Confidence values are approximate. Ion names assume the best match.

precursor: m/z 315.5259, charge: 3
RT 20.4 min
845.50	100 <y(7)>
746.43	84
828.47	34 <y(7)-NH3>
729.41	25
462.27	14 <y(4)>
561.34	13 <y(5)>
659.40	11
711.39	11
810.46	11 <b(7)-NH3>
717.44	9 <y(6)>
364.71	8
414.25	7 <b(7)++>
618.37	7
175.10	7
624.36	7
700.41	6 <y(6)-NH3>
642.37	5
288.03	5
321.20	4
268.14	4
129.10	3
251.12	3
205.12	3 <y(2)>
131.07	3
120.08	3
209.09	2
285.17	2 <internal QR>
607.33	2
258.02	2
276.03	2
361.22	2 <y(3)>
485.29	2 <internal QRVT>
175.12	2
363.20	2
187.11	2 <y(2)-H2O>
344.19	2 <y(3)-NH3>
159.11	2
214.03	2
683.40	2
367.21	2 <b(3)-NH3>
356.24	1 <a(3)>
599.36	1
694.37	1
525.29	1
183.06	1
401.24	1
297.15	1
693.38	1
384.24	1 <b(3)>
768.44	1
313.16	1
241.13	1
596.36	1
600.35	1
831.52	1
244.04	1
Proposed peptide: VQRVTRSV, 0.99
Monoisotopic mass: 943.5563 Da
Error: -0.5 ppm
Explained intensity: 48%
Backbone bonds with an ion: 7 of 7
From protein: Proliferation marker protein Ki-67 (MKI67, P46013)
Protein positions: 3219-3226
Species: Homo sapiens
Stretches of unproven order: none

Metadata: Biological source: Homo sapiens. Sample conditions: material: lung tumor tissue; clinical group: non-small cell lung carcinoma; extract: MHC class I immunoprecipitation (W6/32), eluted peptides. Take into account that no protease digestion was applied to these peptides. Acquisition instrument: orbitrap.